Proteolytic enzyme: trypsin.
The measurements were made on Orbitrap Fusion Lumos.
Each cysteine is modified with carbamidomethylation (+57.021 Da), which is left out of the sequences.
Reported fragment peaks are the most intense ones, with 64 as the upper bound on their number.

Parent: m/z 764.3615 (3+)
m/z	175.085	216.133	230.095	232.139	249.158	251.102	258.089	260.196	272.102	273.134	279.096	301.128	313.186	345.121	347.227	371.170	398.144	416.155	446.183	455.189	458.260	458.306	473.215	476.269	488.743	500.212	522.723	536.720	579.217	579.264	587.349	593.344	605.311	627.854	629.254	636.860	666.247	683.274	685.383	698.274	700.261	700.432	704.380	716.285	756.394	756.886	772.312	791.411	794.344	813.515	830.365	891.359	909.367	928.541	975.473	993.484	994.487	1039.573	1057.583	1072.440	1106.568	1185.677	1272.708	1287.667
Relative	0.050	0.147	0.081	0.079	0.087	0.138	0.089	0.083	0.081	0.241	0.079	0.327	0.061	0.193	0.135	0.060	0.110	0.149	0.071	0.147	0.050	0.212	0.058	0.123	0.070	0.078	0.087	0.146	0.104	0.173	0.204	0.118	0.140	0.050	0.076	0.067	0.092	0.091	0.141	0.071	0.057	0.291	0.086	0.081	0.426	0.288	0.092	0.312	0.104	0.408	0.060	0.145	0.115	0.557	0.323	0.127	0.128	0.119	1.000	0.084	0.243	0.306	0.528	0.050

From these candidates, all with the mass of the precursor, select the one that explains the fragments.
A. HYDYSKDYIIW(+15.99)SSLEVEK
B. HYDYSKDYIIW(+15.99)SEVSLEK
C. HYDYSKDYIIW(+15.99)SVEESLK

Select C (HYDYSKDYIIW(+15.99)SVEESLK).

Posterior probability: 90%
Peak labels: 260.20 is y2, 273.13 is a2, 301.13 is b2, 347.23 is y3, 398.14 is b3-18, 416.16 is b3, 446.18 is b7-18^2, 455.19 is b7^2, 458.26 is y4-18, 476.27 is y4, 536.72 is b8^2, 579.22 is b4, 605.31 is y5, 666.25 is b5, 704.38 is y6, 791.41 is y7, 794.34 is b6, 891.36 is b7-18, 909.37 is b7, 975.47 is y8-18, 993.48 is y8, 994.49 is y8 13C, 1072.44 is b8, 1106.57 is y9